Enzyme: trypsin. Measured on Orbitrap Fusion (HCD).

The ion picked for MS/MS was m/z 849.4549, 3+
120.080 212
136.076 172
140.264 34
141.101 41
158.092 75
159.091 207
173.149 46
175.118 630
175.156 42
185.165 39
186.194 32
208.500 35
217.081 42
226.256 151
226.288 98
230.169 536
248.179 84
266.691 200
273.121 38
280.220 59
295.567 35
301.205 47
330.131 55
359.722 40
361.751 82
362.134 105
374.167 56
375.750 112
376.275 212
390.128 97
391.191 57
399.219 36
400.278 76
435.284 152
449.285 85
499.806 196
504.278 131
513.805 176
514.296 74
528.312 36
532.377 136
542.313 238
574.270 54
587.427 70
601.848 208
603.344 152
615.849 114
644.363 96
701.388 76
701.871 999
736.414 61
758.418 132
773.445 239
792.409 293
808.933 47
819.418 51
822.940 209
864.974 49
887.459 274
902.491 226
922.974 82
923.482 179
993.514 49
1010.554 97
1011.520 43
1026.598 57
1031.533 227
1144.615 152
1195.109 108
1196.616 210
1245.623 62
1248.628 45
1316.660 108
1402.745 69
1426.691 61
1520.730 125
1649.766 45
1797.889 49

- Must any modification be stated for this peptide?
  Yes, the peptide has a TMT 6/10/11-plex tag on the N-terminus and a TMT 6/10/11-plex tag on K1.

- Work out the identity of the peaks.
  y1 +R = 175.118, y3 +TD = 391.191, y4 +I = 504.278, y5 +V = 603.344, y7 +AV = 773.445, y8 +E = 902.491, y9 +E = 1031.533, y10 +I = 1144.615, y12 +GD = 1316.660, y14 +GF = 1520.730, b1 +(tmt)-K(tmt) = 587.427, b2²⁺ +Y = 375.750, b3²⁺ +F = 449.285, b4 +E = 1026.598, b4²⁺ = 513.805, b5²⁺ +G = 542.313, b6²⁺ +F = 615.849, b7²⁺ +G = 644.363, b8 +D = 1402.745, b8²⁺ = 701.871, b9²⁺ +I = 758.418, b10²⁺ +E = 822.940, b11²⁺ +E = 887.459, b12²⁺ +A = 922.974, y1-NH3 = 158.092, y2-NH3 = 273.121, y3-NH3 = 374.167, int. TD = 217.081, int. EEA = 330.131, Imm-F = 120.080, Imm-Y = 136.076, intact tag = 230.169, b12²⁺ 13C = 923.482

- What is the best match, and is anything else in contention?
  (tmt)-K(tmt)YFEGFGDIEEAVVITDR (prob. 99%)

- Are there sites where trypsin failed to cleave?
  1 left uncut: after K1.